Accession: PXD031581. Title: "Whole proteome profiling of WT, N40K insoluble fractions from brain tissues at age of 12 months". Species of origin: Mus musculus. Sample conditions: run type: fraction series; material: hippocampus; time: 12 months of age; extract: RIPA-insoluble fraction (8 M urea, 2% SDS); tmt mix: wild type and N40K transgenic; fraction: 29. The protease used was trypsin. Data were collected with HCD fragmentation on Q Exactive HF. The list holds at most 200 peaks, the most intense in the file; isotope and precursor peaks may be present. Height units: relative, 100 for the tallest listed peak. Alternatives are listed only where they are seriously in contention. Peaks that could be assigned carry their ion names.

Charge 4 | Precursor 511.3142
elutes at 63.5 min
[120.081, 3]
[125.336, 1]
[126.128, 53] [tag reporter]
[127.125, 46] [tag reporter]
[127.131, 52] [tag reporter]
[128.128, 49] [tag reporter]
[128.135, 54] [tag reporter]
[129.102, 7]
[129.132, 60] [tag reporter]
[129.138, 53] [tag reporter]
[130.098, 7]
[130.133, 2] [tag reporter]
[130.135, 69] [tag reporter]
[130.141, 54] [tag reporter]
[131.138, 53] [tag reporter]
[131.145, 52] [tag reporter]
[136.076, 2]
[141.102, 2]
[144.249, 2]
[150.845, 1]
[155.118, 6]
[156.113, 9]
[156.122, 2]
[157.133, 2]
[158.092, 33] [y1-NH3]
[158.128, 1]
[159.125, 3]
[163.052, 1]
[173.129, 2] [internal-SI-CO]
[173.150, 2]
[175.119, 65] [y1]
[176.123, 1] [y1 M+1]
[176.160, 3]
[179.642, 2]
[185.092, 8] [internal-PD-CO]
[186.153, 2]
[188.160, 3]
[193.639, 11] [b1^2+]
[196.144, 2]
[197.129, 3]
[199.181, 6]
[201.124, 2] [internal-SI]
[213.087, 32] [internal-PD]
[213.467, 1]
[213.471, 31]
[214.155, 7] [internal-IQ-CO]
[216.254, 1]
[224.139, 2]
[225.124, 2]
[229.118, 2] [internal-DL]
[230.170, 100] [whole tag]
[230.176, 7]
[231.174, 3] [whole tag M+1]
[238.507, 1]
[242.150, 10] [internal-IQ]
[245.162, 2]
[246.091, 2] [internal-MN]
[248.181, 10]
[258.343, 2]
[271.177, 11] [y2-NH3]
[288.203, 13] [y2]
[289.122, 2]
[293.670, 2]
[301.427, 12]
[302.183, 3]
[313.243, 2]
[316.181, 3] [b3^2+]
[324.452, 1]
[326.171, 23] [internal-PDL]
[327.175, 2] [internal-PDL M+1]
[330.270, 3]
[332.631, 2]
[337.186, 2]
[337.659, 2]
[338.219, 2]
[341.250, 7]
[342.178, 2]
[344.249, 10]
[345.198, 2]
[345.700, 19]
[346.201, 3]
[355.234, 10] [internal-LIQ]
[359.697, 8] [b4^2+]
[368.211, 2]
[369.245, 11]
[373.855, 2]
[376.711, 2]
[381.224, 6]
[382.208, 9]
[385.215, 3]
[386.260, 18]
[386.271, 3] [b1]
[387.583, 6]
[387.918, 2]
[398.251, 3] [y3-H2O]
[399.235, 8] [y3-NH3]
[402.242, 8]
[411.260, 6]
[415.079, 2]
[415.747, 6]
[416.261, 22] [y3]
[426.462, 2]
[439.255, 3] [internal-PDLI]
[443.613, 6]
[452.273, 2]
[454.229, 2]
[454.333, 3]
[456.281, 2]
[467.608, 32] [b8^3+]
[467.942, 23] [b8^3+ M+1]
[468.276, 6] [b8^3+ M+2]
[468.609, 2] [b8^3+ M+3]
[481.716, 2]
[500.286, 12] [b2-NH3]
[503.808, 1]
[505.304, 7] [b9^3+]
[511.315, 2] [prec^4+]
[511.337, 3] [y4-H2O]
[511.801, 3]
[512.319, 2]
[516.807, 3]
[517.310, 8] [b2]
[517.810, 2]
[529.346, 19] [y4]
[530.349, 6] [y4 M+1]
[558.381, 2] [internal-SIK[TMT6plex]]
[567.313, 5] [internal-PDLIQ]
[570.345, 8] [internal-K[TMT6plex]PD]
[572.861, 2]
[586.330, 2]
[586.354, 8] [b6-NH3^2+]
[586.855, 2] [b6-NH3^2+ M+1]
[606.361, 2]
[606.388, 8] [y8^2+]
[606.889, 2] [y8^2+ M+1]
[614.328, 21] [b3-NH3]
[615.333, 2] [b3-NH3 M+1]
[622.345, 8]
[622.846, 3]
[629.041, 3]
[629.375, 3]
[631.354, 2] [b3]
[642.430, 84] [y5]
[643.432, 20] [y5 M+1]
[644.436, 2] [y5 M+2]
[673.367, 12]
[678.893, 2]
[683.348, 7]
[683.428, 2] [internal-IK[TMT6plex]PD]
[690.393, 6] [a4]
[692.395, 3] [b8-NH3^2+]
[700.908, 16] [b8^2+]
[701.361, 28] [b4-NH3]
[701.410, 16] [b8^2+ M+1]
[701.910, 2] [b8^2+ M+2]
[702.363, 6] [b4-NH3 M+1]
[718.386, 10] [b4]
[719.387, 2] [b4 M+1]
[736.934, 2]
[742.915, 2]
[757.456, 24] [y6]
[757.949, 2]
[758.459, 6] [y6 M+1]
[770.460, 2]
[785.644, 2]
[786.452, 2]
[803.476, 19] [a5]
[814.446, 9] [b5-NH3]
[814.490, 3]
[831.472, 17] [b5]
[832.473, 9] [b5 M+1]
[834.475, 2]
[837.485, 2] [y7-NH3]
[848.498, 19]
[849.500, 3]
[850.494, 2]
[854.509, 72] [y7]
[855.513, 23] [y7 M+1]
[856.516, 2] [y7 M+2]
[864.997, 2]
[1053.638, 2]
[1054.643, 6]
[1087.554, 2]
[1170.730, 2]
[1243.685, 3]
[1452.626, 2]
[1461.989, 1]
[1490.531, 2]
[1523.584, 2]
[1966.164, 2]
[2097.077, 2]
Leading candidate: [TMT6plex]-RMNSIK[TMT6plex]PDLIQLR
ID confidence: 99%
Not ruled out: none
Modifications: a TMT 6/10/11-plex tag on the N-terminus and a TMT 6/10/11-plex tag on K6 | Chemical formula: C84[13C]8H162N24[15N]2O23S | Monoisotopic mass: 2041.2236 Da | Precursor error: +2.0 ppm | Intensity explained: 78% | Bonds covered: 12 of 12 | Protein match: Phosphatidylinositol 3-kinase regulatory subunit alpha (Pik3r1, P26450) | Position in protein: 562-574 | Species: Mus musculus | Observed mass: 2041.228 Da